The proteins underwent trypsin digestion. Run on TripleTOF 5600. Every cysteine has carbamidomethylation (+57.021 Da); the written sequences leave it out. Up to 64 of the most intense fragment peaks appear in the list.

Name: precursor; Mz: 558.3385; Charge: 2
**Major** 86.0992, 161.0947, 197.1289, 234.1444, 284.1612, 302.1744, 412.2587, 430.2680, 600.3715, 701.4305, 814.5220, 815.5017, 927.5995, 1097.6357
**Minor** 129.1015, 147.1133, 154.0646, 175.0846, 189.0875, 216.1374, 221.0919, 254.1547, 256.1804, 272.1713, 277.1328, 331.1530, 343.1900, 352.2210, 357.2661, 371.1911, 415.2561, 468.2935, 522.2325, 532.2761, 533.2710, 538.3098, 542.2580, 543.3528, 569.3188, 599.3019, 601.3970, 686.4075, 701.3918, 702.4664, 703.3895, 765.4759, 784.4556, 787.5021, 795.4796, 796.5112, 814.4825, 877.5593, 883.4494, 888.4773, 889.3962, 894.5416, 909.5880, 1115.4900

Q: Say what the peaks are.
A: imm(L/I) = 86.0992 | y1-H2O = 129.1015 | y1 = 147.1133 | a2 = 161.0947 | b2 = 189.0875 | PV internal = 197.1289 | y2-H2O = 216.1374 | y2 = 234.1444 | b3-H2O = 284.1612 | b3 = 302.1744 | y4-H2O = 412.2587 | b4 = 415.2561 | y4 = 430.2680 | y5 = 543.3528 | y6 = 600.3715 | b7 = 686.4075 | y7 = 701.4305 | y9-H2O = 909.5880 | y9 = 927.5995

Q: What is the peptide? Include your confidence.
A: STLLTGLPVSK
Estimated probability: 0.99

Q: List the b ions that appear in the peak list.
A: b2, b3, b4 and b7.

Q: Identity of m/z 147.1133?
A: That peak, m/z 147.1133, is y1: the last residue (K), charge 1+.

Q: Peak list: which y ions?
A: y1, y2, y4, y5, y6, y7 and y9.